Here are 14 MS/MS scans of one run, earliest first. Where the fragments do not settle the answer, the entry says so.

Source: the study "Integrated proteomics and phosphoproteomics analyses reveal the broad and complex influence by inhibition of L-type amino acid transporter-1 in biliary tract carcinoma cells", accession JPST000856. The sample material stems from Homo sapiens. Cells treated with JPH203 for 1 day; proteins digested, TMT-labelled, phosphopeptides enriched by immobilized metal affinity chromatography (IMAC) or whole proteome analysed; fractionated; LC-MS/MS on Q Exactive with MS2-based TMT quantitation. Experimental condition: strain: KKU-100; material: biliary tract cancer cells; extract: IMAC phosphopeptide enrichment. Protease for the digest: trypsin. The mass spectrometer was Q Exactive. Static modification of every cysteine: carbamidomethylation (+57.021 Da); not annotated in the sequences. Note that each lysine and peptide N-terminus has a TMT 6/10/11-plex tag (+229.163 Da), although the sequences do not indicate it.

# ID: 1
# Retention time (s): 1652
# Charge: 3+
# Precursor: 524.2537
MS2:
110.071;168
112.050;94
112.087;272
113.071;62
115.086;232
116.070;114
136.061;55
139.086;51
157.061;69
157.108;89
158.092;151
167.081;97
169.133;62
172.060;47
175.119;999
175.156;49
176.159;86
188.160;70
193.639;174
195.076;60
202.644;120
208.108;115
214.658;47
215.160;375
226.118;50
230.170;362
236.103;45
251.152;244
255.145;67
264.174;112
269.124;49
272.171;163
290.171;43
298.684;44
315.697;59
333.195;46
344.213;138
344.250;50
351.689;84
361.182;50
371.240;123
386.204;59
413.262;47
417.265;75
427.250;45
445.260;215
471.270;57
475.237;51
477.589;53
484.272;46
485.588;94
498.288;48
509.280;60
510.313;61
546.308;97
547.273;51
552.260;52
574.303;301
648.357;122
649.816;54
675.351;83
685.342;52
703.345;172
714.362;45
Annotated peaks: {"175.119": "y1 +R", "272.171": "y2 +P", "471.270": "b3 +SPG", "157.108": "y1-18", "158.092": "y1-17", "255.145": "y2-17", "361.182": "y7-98^2", "112.087": "immonium R-17", "230.170": "cleaved tag"}
Call: SPGPPSPPS(+79.97)EGPR, 25% or SPGPPS(+79.97)PPSEGPR, 20% or another sequence or form, 55%
Positional isomers that this scan does not fully resolve.

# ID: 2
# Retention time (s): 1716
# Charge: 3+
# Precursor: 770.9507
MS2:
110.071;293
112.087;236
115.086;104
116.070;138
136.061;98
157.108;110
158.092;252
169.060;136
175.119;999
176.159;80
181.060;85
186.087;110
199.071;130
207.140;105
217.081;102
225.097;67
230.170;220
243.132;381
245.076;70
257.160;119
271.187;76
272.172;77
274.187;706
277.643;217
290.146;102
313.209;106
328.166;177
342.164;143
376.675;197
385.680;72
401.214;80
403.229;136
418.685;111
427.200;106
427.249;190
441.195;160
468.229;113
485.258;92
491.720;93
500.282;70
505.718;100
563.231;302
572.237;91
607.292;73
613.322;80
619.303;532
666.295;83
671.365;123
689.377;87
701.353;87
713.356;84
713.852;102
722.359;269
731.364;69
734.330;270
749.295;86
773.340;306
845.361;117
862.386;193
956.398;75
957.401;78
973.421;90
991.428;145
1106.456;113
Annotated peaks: no assignments
Call: none found

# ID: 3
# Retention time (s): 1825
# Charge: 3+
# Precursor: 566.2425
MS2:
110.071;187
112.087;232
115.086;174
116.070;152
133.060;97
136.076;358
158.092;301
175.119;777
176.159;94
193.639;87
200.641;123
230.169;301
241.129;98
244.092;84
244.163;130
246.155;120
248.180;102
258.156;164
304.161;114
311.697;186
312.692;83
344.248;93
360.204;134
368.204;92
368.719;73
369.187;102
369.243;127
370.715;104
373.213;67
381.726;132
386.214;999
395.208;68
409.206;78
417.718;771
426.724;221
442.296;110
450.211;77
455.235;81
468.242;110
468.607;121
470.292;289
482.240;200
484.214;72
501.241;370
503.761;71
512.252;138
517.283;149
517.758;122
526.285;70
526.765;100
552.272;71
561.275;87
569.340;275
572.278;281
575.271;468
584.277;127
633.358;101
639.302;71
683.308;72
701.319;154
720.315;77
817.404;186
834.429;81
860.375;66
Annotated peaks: no assignments
Call: no peptide assigned

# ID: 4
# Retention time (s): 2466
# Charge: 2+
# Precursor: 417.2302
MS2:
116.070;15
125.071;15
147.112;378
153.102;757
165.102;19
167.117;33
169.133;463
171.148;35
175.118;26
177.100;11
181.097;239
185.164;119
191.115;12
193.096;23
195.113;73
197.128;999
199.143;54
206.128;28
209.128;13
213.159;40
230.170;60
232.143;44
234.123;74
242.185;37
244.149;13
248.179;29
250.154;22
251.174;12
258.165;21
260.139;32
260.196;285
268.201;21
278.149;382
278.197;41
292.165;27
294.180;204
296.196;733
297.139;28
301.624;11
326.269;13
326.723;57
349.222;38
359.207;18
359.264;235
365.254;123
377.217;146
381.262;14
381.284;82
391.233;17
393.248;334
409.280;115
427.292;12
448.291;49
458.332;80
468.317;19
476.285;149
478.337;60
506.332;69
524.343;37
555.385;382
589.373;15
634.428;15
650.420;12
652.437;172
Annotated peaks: no assignments
Call: not identified

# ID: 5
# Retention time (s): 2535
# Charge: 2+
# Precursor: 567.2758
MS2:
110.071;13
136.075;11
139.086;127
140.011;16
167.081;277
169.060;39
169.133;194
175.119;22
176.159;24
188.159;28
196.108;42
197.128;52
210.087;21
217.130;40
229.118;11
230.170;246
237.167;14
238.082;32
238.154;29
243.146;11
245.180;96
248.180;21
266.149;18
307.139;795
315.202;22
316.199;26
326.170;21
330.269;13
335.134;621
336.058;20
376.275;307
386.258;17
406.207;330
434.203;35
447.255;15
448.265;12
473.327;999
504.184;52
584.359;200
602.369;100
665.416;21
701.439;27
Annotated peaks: no assignments
Call: no peptide assigned

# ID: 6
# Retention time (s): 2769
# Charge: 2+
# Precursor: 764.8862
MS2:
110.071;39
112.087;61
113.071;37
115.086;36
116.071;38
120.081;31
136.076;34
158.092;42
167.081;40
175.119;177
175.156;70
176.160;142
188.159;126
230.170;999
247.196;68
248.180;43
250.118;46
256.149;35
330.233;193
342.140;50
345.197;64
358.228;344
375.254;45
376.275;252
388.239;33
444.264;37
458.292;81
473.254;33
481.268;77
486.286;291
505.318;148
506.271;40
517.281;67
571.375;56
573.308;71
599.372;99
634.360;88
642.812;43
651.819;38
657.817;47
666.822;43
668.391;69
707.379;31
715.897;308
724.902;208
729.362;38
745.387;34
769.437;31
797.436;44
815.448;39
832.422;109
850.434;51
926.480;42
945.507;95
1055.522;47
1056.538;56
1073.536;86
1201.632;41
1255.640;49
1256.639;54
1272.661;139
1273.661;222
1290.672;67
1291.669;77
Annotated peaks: {"376.275": "y1 +K", "505.318": "y2 +E", "634.360": "y3 +E", "358.228": "b1 +Q", "486.286": "b2 +Q", "599.372": "b3 +L", "745.387": "y4-18", "832.422": "y5-98", "945.507": "y6-98", "473.254": "y6-98^2", "668.391": "b4-98", "797.436": "b5-98", "926.480": "b6-98", "1055.522": "b7-98", "330.233": "a1", "458.292": "a2", "571.375": "a3", "715.897": "parent-98^2", "230.170": "cleaved tag"}
Call: QQLS(+79.97)EEEK, 95%
Backbone bonds with an ion: 6 of 7
Organism: Homo sapiens

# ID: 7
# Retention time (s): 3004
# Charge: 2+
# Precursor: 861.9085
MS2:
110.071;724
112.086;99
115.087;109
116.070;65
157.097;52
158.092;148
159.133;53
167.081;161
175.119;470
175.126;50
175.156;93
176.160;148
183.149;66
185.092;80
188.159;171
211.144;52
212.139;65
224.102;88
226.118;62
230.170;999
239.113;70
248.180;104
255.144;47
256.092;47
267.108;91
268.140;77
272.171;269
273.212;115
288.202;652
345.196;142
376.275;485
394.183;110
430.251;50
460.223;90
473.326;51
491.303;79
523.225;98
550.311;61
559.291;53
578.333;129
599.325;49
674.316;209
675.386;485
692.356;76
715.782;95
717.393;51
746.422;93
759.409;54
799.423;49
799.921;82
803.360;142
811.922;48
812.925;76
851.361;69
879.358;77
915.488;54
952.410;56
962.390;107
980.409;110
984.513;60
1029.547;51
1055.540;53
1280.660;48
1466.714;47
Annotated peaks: no assignments
Call: unidentified

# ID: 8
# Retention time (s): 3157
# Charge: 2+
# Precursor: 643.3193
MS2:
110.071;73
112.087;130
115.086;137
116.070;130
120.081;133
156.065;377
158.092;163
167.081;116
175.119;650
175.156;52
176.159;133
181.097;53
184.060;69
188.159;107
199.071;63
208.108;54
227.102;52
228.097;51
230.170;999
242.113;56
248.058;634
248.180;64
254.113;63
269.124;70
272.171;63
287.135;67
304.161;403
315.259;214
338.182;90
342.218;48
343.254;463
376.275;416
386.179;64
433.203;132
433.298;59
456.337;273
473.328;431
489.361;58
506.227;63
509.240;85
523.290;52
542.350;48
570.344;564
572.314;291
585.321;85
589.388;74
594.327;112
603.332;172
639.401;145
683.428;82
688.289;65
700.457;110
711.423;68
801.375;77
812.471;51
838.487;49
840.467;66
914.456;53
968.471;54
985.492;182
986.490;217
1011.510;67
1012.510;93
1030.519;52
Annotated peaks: {"175.119": "y1 +R", "304.161": "y2 +E", "433.203": "y3 +E", "343.254": "b1 +L", "456.337": "b2 +I", "158.092": "y1-17", "287.135": "y2-17", "315.259": "a1", "594.327": "parent-98^2", "112.087": "immonium R-17", "230.170": "cleaved tag"}
Call: LITS(+79.97)EEER, 25% or LIT(+79.97)SEEER, 20% or another sequence or form, 55%
Positional isomers that this scan does not fully resolve.

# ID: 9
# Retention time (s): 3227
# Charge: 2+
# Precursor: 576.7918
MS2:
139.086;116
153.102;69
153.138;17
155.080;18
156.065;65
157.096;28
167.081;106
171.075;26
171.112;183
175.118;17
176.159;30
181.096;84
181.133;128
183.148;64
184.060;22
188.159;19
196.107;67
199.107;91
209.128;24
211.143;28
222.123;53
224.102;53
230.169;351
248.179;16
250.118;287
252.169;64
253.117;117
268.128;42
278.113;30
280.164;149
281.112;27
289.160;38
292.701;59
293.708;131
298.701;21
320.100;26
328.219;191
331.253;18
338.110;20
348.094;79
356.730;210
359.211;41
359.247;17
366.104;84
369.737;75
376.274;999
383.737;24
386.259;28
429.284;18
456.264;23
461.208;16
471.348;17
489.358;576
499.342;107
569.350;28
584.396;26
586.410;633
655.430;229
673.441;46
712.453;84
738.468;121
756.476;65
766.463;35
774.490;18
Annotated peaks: no assignments
Call: no reliable match

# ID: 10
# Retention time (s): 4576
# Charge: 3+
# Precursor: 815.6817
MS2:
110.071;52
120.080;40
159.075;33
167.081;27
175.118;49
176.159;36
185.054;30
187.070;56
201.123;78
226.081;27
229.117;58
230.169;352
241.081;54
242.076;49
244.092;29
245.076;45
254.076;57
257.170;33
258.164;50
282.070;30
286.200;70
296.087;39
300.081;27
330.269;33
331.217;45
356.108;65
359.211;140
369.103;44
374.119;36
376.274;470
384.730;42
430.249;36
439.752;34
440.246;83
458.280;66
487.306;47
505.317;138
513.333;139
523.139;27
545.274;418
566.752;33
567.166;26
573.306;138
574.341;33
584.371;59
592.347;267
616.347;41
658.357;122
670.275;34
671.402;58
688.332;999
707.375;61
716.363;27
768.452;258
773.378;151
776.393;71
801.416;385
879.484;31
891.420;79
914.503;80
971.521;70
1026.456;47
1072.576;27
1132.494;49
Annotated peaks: no assignments
Call: none found

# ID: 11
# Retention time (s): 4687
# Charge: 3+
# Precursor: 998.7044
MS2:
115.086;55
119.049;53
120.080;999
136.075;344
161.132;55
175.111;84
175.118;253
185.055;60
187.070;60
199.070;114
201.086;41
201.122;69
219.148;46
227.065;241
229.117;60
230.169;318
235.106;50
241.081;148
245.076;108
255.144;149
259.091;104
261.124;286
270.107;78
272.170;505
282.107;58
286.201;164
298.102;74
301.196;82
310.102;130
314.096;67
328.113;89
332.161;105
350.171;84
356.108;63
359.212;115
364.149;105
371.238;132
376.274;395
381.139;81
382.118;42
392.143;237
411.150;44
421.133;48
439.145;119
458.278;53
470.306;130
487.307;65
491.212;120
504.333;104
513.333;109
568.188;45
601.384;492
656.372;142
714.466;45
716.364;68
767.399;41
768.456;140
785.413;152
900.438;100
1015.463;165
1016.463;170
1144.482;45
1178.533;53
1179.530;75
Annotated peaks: no assignments
Call: unknown

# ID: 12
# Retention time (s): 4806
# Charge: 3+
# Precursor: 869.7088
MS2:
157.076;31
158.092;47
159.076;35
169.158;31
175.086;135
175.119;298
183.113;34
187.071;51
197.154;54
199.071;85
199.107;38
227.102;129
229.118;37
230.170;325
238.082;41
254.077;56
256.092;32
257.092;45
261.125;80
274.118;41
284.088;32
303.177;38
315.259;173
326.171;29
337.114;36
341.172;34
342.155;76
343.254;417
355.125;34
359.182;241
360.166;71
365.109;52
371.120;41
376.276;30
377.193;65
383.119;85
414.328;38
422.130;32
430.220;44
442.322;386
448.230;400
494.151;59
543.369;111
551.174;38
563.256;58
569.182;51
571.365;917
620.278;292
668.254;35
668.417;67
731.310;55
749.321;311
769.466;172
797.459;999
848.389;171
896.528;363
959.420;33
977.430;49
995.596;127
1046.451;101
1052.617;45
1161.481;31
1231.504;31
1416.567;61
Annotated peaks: no assignments
Call: no reliable match

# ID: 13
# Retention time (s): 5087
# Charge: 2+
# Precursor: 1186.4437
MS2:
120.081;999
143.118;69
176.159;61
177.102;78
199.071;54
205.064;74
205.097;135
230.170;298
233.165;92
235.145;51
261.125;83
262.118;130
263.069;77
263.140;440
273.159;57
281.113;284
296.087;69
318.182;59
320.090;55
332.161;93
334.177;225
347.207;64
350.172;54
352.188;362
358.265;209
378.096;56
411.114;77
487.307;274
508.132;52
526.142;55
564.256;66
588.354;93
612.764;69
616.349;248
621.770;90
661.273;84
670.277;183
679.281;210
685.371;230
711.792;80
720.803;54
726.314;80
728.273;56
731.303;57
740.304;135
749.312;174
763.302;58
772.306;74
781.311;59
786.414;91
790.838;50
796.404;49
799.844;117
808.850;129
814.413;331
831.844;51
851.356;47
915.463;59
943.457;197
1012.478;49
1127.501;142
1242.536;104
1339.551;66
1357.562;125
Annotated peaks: no assignments
Call: none found

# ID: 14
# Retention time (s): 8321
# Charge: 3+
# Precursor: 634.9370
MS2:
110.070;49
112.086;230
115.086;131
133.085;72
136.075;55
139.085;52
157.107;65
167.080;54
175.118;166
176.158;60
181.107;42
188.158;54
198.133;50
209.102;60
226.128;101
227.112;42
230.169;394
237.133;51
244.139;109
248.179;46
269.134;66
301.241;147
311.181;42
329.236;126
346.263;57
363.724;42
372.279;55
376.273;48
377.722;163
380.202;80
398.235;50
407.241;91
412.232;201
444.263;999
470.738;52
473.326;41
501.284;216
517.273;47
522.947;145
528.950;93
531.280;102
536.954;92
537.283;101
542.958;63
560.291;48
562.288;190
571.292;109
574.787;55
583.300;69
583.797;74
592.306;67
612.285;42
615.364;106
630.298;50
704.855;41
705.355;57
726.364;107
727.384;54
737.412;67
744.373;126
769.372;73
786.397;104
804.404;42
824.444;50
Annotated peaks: no assignments
Call: no reliable match